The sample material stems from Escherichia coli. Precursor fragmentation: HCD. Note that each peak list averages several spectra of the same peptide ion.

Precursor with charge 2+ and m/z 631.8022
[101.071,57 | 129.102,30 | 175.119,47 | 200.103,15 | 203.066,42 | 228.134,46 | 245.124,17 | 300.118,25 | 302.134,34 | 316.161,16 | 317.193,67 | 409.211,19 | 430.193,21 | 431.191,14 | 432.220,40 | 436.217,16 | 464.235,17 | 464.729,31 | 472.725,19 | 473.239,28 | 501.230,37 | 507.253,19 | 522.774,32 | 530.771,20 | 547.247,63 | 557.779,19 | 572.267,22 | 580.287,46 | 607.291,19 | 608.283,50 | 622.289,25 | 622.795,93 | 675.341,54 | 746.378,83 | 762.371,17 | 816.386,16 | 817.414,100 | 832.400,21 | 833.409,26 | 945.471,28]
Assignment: SDVQAAK(ox)DDAAR, 99%
PTMs: oxidation on K7 | Formula: C49H83N17O22 | Share of listed intensity explained: 51% | Protein match: Major outer membrane lipoprotein Lpp (lpp, P69776)
Peak assignments: 101.071 [imm Q] | 175.119 [y1] | 200.103 [int. QA] | 203.066 [b2] | 228.134 [int. VQ] | 302.134 [b3] | 317.193 [y3] | 430.193 [b4] | 432.220 [y4] | 472.725 [y9-NH3++] | 473.239 [a5] | 501.230 [b5] | 530.771 [y10++] | 547.247 [y5] | 572.267 [b6] | 622.795 [precursor-H2O++] | 762.371 [y7] | 816.386 [y8-NH3] | 833.409 [y8]